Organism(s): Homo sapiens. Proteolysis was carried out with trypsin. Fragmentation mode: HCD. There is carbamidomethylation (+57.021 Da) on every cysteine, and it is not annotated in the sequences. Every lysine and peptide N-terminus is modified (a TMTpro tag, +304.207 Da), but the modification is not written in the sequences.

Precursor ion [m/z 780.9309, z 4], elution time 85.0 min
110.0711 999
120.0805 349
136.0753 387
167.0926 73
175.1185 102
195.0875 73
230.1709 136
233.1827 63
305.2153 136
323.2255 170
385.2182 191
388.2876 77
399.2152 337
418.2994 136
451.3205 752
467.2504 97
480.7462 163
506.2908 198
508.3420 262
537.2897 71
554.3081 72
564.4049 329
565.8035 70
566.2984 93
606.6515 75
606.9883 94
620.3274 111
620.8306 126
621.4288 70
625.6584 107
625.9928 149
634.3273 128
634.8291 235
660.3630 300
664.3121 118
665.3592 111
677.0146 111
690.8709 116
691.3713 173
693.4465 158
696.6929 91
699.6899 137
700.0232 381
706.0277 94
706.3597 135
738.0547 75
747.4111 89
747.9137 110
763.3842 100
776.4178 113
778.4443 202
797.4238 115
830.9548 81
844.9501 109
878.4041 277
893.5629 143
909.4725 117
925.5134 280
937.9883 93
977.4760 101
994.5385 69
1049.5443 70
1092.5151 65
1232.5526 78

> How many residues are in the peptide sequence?
Its length is 24 residues.

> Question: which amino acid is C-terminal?
K (lysine).

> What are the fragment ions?
451.3205 (y1), 564.4049 (y2), 693.4465 (y3), 893.5629 (y5), 506.2908 (b2), 660.3630 (b4), 797.4238 (b5), 399.2152 (b5++), 480.7462 (b6++), 537.2897 (b7++), 565.8035 (b8++), 634.3273 (b9++), 690.8709 (b10++), 747.4111 (b11++), 167.0926 (internal GH-CO), 195.0875 (internal GH), 110.0711 (immonium H), 136.0753 (immonium Y), 305.2153 (tag ion), 691.3713 (b10++ isotope), 747.9137 (b11++ isotope)

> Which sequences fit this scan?
* SNPGHYLGHLIGHEGPGSLLSELK: 99%

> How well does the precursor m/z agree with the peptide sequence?
Calc. m/z 780.9326, error -2.2 ppm.